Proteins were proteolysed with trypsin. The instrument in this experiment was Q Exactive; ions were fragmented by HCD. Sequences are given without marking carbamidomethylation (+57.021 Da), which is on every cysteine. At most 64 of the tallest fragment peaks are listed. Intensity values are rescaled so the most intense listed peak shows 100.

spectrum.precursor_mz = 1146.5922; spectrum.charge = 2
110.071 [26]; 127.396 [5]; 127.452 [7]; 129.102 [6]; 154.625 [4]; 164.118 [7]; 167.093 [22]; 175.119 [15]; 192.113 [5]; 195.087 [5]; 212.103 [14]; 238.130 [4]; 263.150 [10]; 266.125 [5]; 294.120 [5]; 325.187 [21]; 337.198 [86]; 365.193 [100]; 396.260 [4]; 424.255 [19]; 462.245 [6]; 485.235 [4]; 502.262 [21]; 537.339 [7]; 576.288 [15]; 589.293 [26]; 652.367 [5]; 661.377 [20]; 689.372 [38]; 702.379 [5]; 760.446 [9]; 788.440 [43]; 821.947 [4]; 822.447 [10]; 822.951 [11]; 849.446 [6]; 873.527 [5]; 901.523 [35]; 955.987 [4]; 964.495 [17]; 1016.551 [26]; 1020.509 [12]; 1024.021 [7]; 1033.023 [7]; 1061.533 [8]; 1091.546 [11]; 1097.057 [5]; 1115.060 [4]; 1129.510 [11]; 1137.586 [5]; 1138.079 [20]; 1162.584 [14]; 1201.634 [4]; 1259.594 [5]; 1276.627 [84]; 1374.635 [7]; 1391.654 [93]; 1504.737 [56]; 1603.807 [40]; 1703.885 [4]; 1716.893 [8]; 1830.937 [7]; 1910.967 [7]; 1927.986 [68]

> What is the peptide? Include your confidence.
1) VAGHPNIVIN[Deamidated]NAAGNFISPTER (99%)

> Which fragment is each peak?
- 110.071: imm. H
- 167.093: internal-GH-CO
- 175.119: y1
- 195.087: internal-GH
- 212.103: internal-PN
- 266.125: internal-AGH
- 325.187: internal-PNI
- 337.198: a4
- 365.193: b4
- 424.255: internal-PNIV
- 462.245: b5
- 485.235: y4-NH3
- 502.262: y4
- 537.339: internal-PNIVI
- 576.288: b6
- 589.293: y5
- 652.367: internal-PNIVIN[Deamidated]
- 661.377: a7
- 689.372: b7
- 702.379: y6
- 760.446: a8
- 788.440: b8
- 849.446: y7
- 873.527: a9
- 901.523: b9
- 955.987: y18-NH3^2
- 964.495: y18^2
- 1016.551: b10
- 1020.509: y9
- 1024.021: y19-H2O^2
- 1033.023: y19^2
- 1061.533: y20^2
- 1091.546: y10
- 1097.057: y21^2
- 1137.586: precursor-H2O^2
- 1138.079: precursor-NH3^2
- 1162.584: y11
- 1201.634: b12
- 1259.594: y12-NH3
- 1276.627: y12
- 1374.635: y13-NH3
- 1391.654: y13
- 1504.737: y14
- 1603.807: y15
- 1703.885: b17
- 1716.893: y16
- 1830.937: y17
- 1910.967: y18-NH3
- 1927.986: y18

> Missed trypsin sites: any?
No, none.

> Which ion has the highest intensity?
At m/z 365.193 the ion is b4, which denotes the first 4 residues (VAGH), charge 1+.